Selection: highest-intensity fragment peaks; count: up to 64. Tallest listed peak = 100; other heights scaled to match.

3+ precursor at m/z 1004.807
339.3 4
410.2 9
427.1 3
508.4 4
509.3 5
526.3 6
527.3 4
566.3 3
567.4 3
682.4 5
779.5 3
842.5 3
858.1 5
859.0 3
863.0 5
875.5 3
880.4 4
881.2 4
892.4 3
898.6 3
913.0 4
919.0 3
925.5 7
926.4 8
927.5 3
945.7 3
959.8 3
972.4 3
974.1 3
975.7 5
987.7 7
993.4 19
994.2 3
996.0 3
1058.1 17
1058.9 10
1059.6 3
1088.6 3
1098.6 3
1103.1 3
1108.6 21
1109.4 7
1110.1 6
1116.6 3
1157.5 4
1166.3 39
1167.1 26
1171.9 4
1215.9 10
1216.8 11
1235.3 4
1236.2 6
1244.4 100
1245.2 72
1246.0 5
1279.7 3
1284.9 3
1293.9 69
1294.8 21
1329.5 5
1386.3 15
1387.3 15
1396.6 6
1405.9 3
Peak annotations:
* 925.5 = y8
* 1088.6 = y9
* 858.1 = y15^2
* 1058.1 = y19^2
* 1108.6 = y20^2
* 1166.3 = y21^2
* 1215.9 = y22^2
* 1244.4 = y23^2
* 1293.9 = y24^2
* 1386.3 = y26^2
* 427.1 = b4
* 526.3 = b5
* 898.6 = b9
* 410.2 = b4-NH3
* 508.4 = b5-H2O
* 509.3 = b5-NH3
Top hit: QINAVGVDTPSTDYGMSSTYPC[Carbamidomethyl]HTLLGK
Assignment confidence: fairly high, 90%
Not ruled out: none close
Elemental formula: C129H202N34O45S2
Monoisotopic mass: 3011.4005 Da
Observed mass: 3011.399 Da

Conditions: Sample origin: Magallana gigas. Sample details: material: gill mitochondria; extract: phosphoprotein-enriched mitochondrial proteins. The digestion used trypsin. MS2 resolution: low (0.5 m/z tolerance).